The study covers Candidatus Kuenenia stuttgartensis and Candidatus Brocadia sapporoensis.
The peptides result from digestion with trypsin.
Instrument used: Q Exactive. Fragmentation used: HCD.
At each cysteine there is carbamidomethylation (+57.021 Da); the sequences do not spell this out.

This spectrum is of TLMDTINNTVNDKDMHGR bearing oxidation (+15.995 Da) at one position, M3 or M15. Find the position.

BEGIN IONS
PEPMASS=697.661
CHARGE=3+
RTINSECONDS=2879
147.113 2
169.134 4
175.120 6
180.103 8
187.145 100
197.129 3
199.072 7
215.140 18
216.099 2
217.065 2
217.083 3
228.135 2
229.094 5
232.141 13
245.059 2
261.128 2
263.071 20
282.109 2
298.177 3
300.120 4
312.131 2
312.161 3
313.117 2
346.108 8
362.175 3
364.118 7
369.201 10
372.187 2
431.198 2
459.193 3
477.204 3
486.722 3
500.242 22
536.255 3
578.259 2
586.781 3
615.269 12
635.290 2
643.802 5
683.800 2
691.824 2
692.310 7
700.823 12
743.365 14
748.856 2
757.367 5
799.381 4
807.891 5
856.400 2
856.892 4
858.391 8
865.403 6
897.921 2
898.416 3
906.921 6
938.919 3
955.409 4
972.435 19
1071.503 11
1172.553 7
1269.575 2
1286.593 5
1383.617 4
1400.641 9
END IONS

The observation of y(4) at 500.242, y(6) at 743.365 and y(8) at 972.435 is consistent with M3 and inconsistent with M15. Site = M3; peptide = TLM[+15.9949]DTINNTVNDKDMHGR.

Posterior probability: 0.99
Assigned peaks:
ion	m/z
y(1)	175.120
y(2)	232.141
y(3)	369.201
y(4)	500.242
y(5)	615.269
y(6)	743.365
y(6)++	372.187
y(7)	858.391
y(8)	972.435
y(8)++	486.722
y(9)	1071.503
y(9)++	536.255
y(10)	1172.553
y(10)++	586.781
y(11)	1286.593
y(11)++	643.802
y(12)	1400.641
y(12)++	700.823
y(13)++	757.367
y(14)++	807.891
y(15)++	865.403
y(16)++	938.919
b(2)	215.140
b(3)	362.175
b(4)	477.204
y(8)-NH3	955.409
y(11)-NH3	1269.575
y(11)-NH3++	635.290
y(12)-NH3	1383.617
y(12)-H2O++	691.824
y(12)-NH3++	692.310
y(13)-NH3++	748.856
y(14)-NH3++	799.381
y(15)-H2O++	856.400
y(15)-NH3++	856.892
y(16)-CH4SO++	906.921
b(2)-H2O	197.129
b(3)-CH4SO	298.177
b(4)-H2O	459.193
a(2)	187.145
internal-DT-H2O	199.072
internal-NT	216.099
internal-DT	217.083
internal-IN	228.135
internal-NN	229.094
internal-LM[+15.9949]	261.128
internal-M[+15.9949]D	263.071
internal-M[+15.9949]DT-H2O	346.108
internal-M[+15.9949]DT	364.118